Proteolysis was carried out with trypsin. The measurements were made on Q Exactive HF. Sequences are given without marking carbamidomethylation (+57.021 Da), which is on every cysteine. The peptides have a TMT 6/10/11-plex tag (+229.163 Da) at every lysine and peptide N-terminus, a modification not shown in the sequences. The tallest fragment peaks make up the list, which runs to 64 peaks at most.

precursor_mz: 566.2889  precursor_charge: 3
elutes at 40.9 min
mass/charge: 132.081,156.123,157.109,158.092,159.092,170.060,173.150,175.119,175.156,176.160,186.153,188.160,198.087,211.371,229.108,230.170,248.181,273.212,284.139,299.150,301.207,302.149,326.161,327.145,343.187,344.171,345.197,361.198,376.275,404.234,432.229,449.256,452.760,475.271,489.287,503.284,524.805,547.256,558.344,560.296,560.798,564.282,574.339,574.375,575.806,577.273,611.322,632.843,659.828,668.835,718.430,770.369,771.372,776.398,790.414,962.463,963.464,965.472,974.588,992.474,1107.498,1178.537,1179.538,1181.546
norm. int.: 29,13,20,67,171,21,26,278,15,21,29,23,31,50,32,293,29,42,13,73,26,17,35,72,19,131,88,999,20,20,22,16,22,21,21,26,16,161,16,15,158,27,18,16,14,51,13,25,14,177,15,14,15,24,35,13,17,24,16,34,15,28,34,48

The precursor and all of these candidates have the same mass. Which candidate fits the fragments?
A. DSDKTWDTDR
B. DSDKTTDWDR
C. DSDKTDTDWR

Answer: C
How many b and y ions match? 7 for A, 8 for B and 12 for C.

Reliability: confident, 99%
Annotated peaks: 157.109 is y(1)-H2O | 158.092 is y(1)-NH3 | 159.092 is immonium W | 175.119 is y(1) | 230.170 is intact tag | 343.187 is y(2)-H2O | 344.171 is y(2)-NH3 | 345.197 is b(1) | 361.198 is y(2) | 404.234 is a(2) | 432.229 is b(2) | 452.760 is b(4) 2+ | 503.284 is b(5) 2+ | 547.256 is b(3) | 560.798 is b(6) 2+ | 574.339 is int. DKT | 575.806 is y(7) 2+ | 577.273 is y(4) | 611.322 is b(7) 2+ | 659.828 is b(8)-H2O 2+ | 668.835 is b(8) 2+